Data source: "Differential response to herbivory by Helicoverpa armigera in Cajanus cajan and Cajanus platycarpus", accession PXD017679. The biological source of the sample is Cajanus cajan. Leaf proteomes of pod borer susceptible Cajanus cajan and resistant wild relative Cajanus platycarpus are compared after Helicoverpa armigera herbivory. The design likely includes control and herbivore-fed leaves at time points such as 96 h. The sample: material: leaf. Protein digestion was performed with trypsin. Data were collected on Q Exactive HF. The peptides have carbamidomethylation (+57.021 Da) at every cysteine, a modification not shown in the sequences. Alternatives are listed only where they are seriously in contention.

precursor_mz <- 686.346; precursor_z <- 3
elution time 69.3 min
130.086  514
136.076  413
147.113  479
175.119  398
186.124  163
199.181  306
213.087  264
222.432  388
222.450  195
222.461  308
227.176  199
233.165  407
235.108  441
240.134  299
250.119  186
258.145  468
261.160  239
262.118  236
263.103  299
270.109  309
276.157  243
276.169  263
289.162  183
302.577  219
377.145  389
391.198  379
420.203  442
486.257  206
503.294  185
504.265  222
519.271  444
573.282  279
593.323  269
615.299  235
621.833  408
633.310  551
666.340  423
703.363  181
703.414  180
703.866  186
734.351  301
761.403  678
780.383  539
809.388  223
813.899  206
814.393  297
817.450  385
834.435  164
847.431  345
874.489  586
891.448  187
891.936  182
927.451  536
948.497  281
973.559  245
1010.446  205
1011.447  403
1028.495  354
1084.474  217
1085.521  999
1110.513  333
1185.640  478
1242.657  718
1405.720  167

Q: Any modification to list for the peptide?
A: Nope.

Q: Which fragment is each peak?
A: y11+ at 1242.657, y6+ at 761.403, y7+ at 874.489, y5+ at 633.310, y1-NH3+ at 130.086, y1+ at 147.113, y10+ at 1185.640, y2-H2O+ at 258.145, imm. Y at 136.076, y11++ at 621.833, int(DFN) at 377.145, b3+ at 391.198, int(GPD) at 270.109, y10++ at 593.323, b2+ at 276.169, y8+ at 973.559, y2+ at 276.157, y5-H2O+ at 615.299, y4+ at 504.265, b9+ at 1084.474, y4-H2O+ at 486.257, b15++ at 891.448, b12-H2O++ at 703.866, y12++ at 703.363, y12+ at 1405.720

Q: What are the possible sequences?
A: FKDFNYGPDVLKEEVEK, probability 99%

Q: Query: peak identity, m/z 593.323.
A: Peak m/z 593.323 -> y10++: the last 10 residues (PDVLKEEVEK), charge 2+.